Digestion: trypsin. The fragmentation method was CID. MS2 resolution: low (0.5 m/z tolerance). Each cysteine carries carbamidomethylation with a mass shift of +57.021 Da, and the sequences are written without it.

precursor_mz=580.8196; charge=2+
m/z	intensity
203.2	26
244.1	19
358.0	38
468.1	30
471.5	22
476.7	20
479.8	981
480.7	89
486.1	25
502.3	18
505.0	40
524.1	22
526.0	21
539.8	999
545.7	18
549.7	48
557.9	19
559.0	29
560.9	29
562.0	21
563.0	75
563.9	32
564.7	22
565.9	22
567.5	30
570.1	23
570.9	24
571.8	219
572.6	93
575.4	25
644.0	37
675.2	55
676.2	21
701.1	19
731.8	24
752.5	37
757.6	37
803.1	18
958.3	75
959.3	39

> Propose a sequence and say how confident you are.
TTPSVVAFNPK (confidence 99%)

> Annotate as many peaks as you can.
203.2 = b2, 244.1 = y2, 358.0 = y3, 468.1 = b5-H2O, 479.8 = y9^2+, 486.1 = b5, 505.0 = y4, 571.8 = p-H2O^2+, 675.2 = y6, 676.2 = y6 13C, 958.3 = y9, 959.3 = y9 13C

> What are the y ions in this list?
y2, y3, y4, y6 and y9.